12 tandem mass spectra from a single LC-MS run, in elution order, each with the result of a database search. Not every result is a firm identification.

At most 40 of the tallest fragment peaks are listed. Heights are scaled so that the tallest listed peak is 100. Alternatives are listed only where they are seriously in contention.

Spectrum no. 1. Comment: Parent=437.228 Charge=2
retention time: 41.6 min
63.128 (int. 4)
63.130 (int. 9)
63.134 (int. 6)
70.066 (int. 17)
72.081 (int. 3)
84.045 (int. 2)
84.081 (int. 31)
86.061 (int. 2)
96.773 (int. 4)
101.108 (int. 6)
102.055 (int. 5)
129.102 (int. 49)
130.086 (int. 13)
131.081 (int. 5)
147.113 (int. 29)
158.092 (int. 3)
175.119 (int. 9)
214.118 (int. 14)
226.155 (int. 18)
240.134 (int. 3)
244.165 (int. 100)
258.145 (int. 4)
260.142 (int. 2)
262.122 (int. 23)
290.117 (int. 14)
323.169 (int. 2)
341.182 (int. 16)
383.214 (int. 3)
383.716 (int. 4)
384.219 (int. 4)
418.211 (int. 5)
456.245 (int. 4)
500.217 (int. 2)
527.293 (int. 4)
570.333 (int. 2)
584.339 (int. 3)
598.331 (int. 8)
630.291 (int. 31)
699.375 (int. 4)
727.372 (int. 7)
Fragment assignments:
147.113,y1+ +K
244.165,y2+ +P
456.245,y4+ +PD
584.339,y5+ +K
290.117,b2+ +TM[+57.0215]
418.211,b3+ +K
630.291,b5+ +PD
129.102,y1-H2O+
130.086,y1-NH3+
226.155,y2-H2O+
341.182,y3-H2O+
262.122,a2+
70.066,immonium P
84.081,immonium K-NH3
101.108,immonium K
Hits:
1. TM[+57.0215]KPDPK, 25%
2. [+57.0215]-TMKPDPK, 15%
Same sequence; the site is what is uncertain.

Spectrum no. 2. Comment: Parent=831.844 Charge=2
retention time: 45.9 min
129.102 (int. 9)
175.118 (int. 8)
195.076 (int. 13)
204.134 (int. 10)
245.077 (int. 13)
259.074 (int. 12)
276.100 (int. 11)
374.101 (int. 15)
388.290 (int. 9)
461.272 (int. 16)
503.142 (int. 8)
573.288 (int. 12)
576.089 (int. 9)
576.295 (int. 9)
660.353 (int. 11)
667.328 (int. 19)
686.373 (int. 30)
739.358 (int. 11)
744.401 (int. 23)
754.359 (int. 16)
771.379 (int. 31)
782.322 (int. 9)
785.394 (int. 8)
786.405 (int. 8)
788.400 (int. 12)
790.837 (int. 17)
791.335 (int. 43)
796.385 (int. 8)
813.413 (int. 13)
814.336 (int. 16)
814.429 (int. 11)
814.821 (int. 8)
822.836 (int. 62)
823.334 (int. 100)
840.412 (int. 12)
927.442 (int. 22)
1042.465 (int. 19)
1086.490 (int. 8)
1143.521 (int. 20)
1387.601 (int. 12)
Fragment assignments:
461.272,y3+ +K[+57.0215]EK
576.295,y4+ +D
739.358,y5+ +Y
840.412,y6+ +T
927.442,y7+ +S
1042.465,y8+ +D
1143.521,y9+ +T
1387.601,y11+ +DE
276.100,b2+ +QM[+15.9949]
129.102,y1-H2O+
259.074,b2-NH3+
374.101,b3-NH3+
503.142,b4-NH3+
822.836,precursor-H2O++
823.334,precursor-NH3++
245.077,int. DE
Hits:
1. QM[+15.9949]DETDSTYDK[+57.0215]EK, 35%
2. QM[+15.9949]DETDSTYDKE[+57.0215]K, 35%
Same sequence; the site is what is uncertain.

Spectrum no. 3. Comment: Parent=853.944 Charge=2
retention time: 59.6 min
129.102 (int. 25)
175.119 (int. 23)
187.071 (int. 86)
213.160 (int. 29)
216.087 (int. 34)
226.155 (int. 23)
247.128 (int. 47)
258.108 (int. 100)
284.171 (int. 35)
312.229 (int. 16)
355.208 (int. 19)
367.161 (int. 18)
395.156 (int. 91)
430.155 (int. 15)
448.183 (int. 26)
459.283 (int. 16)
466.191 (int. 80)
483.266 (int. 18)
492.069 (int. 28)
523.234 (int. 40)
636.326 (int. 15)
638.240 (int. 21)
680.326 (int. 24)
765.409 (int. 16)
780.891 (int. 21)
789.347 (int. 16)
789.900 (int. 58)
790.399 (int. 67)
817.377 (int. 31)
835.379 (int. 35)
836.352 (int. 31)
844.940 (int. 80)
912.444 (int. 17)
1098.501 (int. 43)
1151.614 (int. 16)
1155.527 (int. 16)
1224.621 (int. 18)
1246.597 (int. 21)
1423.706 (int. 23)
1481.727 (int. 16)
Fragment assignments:
284.171,y2+ +HK
355.208,y3+ +A
483.266,y4+ +Q
1151.614,y10+
1481.727,y13+ +SQD
789.900,y14++ +P
226.155,b2+ +KP
1224.621,b11+
1423.706,b13+ +QA
780.891,b14++ +H
129.102,y1-H2O+
844.940,precursor-H2O++
790.399,y14++ isotope
Hits:
1. KPSQDQEQALVQAHK, 99%

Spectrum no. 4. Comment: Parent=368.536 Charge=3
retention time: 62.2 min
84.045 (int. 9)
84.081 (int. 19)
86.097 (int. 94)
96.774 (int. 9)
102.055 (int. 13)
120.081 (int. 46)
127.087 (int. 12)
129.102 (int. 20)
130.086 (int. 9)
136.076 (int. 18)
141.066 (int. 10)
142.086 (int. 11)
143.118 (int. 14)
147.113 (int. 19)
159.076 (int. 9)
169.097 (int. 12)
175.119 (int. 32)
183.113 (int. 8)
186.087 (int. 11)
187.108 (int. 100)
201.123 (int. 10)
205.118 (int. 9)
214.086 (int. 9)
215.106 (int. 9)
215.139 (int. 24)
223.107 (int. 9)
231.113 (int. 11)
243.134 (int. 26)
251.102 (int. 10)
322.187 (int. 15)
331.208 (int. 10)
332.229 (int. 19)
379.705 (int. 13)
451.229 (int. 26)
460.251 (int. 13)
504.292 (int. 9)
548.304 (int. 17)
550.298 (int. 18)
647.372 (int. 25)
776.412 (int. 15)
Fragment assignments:
147.113,y1+ +K
332.229,y2+ +K[+57.0215]
548.304,y4+ +TD
647.372,y5+ +V
776.412,y6+ +E
129.102,y1-H2O+
130.086,y1-NH3+
379.705,y6-H2O++
187.108,a2+
183.113,int. VT-H2O
201.123,int. VT
215.139,int. IE-CO
243.134,int. IE
84.045,immonium E-H2O
84.081,immonium K-NH3
86.097,immonium L/I
102.055,immonium E
Hits:
1. DVIEVTDK[+57.0215]K, 75%

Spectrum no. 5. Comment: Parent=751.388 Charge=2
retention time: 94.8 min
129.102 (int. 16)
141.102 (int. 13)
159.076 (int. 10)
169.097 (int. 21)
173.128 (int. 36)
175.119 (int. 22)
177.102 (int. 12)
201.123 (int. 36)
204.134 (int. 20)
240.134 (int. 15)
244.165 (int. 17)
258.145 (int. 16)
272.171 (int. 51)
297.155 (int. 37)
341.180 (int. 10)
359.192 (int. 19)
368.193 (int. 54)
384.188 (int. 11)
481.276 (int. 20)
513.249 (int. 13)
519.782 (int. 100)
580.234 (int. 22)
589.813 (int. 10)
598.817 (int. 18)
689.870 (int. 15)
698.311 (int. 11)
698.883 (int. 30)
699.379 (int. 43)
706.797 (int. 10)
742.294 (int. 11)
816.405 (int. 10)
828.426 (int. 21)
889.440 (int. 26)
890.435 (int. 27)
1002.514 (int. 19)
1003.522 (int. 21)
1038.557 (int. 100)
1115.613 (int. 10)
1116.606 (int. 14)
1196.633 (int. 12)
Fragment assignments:
175.119,y1+ +R
201.123,b2+ +SL
258.145,b3+ +G
359.192,b4+ +T
240.134,b3-H2O+
341.180,b4-H2O+
173.128,a2+
Hits:
1. SLGTPLEAM[+57.0215]AEAVR, 20%
2. SLGTPLE[+57.0215]AMAEAVR, 10%
3. SLGTPLEAMAE[+57.0215]AVR, 10%
Same sequence; the site is what is uncertain.

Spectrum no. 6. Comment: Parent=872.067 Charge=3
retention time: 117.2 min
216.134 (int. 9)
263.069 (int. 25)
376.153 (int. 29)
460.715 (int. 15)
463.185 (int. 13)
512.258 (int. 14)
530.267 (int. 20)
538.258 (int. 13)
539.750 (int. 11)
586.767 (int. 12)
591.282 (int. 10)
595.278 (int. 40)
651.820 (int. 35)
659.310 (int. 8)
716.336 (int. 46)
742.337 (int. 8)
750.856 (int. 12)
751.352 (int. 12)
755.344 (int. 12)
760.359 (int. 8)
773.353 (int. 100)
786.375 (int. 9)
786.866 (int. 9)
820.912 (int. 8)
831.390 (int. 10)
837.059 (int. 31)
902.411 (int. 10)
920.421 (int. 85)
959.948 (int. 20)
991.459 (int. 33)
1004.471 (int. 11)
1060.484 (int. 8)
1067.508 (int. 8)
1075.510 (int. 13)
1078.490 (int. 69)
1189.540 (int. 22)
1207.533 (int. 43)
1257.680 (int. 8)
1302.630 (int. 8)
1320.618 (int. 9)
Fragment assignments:
920.421,y17++
263.069,b2+ +M[+15.9949]D
376.153,b3+ +L
463.185,b4+ +S
591.282,b5+ +K
1004.471,b9+
1075.510,b10+ +A
538.258,b10++
1189.540,b11+ +N
595.278,b11++
1302.630,b12+ +L
651.820,b12++
716.336,b13++ +E
1067.508,y20-H2O++
586.767,b11-NH3++
750.856,b14-H2O++
751.352,b14-NH3++
786.375,b15-H2O++
786.866,b15-NH3++
216.134,int. SK
Hits:
1. M[+15.9949]DLSKPSTQANLESAFGGESM[+57.0215]ANR, 20%
2. M[+15.9949]DLSKPSTQANLESAFGGE[+57.0215]SMANR, 15%
Same sequence; the site is what is uncertain.

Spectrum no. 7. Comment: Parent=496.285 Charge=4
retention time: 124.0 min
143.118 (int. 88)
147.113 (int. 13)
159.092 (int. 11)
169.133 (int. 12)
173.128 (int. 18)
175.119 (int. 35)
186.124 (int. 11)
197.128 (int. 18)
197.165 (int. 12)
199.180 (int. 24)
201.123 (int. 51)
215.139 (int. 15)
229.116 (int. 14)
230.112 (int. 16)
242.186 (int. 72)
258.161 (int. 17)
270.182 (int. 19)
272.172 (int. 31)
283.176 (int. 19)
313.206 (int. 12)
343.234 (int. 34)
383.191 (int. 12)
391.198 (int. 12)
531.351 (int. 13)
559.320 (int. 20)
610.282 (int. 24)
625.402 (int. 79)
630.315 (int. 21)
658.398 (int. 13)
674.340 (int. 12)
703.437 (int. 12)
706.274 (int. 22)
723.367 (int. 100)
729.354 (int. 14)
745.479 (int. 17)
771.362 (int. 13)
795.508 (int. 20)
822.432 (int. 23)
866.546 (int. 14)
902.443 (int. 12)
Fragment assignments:
147.113,y1+ +K
343.234,y3+ +PV
625.402,y5+ +PK[+57.0215]
313.206,y5++
795.508,y7+ +GI
866.546,y8+ +A
201.123,b2+ +VT
674.340,b6+
902.443,b8+ +ID
173.128,a2+
230.112,int. TAG
Hits:
1. VTKEESIDLTAGIPK[+57.0215]PVK, 40%

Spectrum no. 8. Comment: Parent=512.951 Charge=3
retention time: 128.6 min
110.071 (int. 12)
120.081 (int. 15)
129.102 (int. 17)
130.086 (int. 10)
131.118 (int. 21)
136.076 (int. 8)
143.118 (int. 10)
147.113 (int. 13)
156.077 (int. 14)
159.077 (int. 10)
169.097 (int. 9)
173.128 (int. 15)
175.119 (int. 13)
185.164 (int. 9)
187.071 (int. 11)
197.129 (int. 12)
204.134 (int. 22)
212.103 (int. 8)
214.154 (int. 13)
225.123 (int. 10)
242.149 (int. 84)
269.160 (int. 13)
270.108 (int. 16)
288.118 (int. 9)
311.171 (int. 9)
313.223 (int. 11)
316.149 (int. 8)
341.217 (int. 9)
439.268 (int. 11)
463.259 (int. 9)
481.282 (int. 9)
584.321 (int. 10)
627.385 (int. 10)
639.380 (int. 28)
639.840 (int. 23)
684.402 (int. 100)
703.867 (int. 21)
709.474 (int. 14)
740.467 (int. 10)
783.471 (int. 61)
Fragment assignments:
147.113,y1+ +K
463.259,y7++
584.321,y9++ +LE
242.149,b2+ +LQ
129.102,y1-H2O+
130.086,y1-NH3+
639.840,y10-NH3++
703.867,y11-NH3++
225.123,b2-NH3+
214.154,a2+
110.071,immonium H
Hits:
1. LQQLEH[+57.0215]ELQTLK, 30%
2. LQQLEHE[+57.0215]LQTLK, 10%
Same sequence; the site is what is uncertain.

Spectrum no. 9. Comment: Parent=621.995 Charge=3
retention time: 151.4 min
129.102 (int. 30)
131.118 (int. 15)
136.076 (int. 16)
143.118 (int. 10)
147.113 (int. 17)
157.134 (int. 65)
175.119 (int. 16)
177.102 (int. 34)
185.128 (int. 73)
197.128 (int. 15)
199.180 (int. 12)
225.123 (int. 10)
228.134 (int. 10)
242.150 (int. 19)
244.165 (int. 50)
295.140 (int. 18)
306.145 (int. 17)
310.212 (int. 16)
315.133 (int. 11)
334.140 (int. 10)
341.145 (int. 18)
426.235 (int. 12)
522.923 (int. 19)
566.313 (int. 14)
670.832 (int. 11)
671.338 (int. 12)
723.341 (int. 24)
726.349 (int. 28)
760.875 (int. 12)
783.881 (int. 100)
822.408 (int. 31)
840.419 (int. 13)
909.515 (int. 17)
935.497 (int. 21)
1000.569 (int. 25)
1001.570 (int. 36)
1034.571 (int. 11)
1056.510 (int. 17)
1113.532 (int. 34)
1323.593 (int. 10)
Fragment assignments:
147.113,y1+ +K
244.165,y2+ +P
1056.510,y9+
1113.532,y10+ +G
670.832,y12++ +NI
783.881,y14++ +PT[+27.9949]
522.923,y14+++
840.419,y15++ +I
185.128,b2+ +AL
129.102,y1-H2O+
726.349,y13-H2O++
157.134,a2+
228.134,int. NI
341.145,int. PT[+27.9949]N
671.338,y12++ isotope
Hits:
1. ALIPT[+27.9949]NIGPHDFQSTPK, 85%

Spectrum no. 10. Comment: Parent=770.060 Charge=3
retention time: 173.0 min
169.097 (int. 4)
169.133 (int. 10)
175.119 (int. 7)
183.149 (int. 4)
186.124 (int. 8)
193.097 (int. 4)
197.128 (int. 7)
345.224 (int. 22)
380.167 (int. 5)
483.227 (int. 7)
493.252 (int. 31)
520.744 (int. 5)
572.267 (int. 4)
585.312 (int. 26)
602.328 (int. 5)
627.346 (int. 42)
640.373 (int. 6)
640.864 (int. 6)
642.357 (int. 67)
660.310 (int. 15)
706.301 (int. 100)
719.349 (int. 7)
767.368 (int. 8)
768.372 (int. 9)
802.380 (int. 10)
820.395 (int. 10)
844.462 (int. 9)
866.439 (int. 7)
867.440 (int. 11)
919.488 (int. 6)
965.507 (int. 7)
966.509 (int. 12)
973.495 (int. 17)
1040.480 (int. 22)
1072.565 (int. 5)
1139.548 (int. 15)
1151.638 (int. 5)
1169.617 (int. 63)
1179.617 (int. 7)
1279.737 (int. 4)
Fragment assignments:
175.119,y1+ +R
345.224,y3+ +GI
602.328,y5+ +QE
973.495,y8+ +EEI
1072.565,y9+ +V
1169.617,y10+ +P
585.312,y10++
380.167,b4+
493.252,b5+ +I
719.349,b7+ +PE
820.395,b8+ +T
1040.480,b10+ +YG
520.744,b10++
1139.548,b11+ +V
802.380,b8-H2O+
483.227,b9-H2O++
169.133,int. VP-CO
197.128,int. VP
Hits:
1. [+57.0215]-HGGAIPETYGVPVEEIQEGIR, 35%
2. H[+57.0215]GGAIPETYGVPVEEIQEGIR, 30%
Same sequence; the site is what is uncertain.

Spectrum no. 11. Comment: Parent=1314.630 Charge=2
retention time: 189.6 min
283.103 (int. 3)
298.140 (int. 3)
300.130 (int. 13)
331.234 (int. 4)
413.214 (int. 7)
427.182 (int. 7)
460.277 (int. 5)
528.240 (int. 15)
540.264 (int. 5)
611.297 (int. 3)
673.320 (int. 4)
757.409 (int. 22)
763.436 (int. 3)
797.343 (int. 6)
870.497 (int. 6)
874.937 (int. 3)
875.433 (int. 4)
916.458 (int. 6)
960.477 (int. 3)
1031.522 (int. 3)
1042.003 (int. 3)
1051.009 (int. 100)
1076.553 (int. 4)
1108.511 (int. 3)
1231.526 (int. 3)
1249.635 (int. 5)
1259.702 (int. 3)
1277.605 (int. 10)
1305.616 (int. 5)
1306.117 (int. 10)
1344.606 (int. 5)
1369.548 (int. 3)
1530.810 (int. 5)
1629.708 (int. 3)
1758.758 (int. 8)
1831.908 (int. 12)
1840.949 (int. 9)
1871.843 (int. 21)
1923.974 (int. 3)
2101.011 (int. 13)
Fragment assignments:
331.234,y3+ +LAK
460.277,y4+ +E
757.409,y7+ +PAE
870.497,y8+ +L
1530.810,y13+
1831.908,y16+ +GED
916.458,y16++
2101.011,y19+ +PGD
1051.009,y19++
1108.511,y20++ +D
300.130,b2+ +[+57.0215]-NQ
413.214,b3+ +I
528.240,b4+ +D
797.343,b7+ +PGD
1629.708,b14+
1758.758,b15+ +E
1871.843,b16+ +L
1042.003,y19-H2O++
283.103,b2-NH3+
1305.616,precursor-H2O++
1306.117,precursor-NH3++
298.140,int. PAE
427.182,int. PAEE
540.264,int. PAEEL
Hits:
1. [+57.0215]-NQIDPGDGEDRDLFELPAEELAK, 70%

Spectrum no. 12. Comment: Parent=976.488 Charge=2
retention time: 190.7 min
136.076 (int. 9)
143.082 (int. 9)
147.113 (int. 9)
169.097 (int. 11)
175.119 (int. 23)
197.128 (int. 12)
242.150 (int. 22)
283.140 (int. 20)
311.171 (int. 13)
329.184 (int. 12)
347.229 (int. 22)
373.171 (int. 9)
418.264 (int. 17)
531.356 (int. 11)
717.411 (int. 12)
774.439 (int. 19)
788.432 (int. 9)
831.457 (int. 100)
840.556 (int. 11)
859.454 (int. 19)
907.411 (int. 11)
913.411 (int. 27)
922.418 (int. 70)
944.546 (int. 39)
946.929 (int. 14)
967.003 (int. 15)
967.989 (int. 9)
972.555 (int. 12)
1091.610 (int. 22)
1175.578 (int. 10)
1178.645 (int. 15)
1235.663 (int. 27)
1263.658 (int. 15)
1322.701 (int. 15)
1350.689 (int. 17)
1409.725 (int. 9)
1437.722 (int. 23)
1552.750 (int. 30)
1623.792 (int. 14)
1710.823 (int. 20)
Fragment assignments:
147.113,y1+ +K
347.229,y3+ +SL
418.264,y4+ +A
531.356,y5+ +L
717.411,y7+ +GE
774.439,y8+ +G
831.457,y9+ +G
944.546,y10+ +I
1091.610,y11+ +F
1178.645,y12+ +S
1235.663,y13+ +G
1350.689,y14+ +S[+27.9949]
1437.722,y15+ +S
1552.750,y16+ +D
1623.792,y17+ +A
1710.823,y18+ +S
143.082,b2+ +AA
242.150,b3+ +V
329.184,b4+ +S
311.171,b4-H2O+
373.171,int. VSAD
Hits:
1. AAVSADSS[+27.9949]GSFIGGGELASLK, 50%
2. AAVSADS[+27.9949]SGSFIGGGELASLK, 35%
Same sequence; the site is what is uncertain.

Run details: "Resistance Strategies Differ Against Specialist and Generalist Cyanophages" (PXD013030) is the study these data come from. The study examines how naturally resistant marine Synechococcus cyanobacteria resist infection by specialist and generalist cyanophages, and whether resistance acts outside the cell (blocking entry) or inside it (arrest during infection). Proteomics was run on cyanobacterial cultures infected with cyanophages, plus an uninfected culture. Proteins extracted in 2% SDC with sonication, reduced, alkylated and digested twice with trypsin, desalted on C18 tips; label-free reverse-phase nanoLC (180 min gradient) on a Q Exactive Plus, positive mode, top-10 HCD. Cleaved with trypsin. Tandem mass spectra were obtained by HCD.